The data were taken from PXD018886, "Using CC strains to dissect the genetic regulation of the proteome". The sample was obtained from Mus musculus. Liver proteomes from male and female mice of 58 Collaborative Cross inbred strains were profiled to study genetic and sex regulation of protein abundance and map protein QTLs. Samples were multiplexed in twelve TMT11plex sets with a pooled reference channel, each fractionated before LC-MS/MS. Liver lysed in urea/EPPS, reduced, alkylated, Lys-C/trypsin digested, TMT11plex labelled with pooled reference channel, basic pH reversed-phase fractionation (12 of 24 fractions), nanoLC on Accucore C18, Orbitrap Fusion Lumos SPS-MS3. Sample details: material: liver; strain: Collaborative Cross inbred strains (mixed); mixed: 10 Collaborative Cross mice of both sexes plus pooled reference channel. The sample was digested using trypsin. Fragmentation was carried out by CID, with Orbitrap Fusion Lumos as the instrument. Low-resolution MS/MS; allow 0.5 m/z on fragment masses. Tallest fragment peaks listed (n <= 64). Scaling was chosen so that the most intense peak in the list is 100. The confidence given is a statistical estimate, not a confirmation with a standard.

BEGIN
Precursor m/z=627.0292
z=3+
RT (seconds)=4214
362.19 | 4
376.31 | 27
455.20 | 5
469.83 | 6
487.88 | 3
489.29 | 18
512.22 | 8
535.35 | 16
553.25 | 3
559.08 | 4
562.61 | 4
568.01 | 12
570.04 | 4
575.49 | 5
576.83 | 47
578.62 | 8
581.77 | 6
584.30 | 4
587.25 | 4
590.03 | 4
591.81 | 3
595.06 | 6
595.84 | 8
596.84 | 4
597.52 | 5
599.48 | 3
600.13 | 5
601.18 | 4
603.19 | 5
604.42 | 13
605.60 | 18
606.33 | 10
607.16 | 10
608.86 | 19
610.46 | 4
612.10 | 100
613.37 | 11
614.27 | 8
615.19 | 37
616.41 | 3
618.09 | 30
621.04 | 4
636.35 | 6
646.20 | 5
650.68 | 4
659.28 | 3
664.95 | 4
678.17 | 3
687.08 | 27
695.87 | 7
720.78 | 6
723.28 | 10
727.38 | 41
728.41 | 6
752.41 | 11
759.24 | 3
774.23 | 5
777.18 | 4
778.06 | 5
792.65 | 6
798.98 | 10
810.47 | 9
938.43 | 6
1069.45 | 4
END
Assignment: (tmt)-GTILLPNMSSM(ox)LK(tmt)
Confidence: 65%
Next best: (tmt)-GTILIPNMSSM(ox)LK(tmt) (35%)
Leucine and isoleucine cannot be told apart here.
Neutral mass: 1878.066 Da
Ions assigned (best match): 376.31 y1; 489.29 y2; 636.35 y3; 723.28 y4; 810.47 y5; 576.83 y8++; 727.38 b5; 938.43 b7; 1069.45 b8; 535.35 b8++; 578.62 b9++; 752.41 b12++; 613.37 b10-H2O++; 687.08 b11-H2O++; 728.41 b5 13C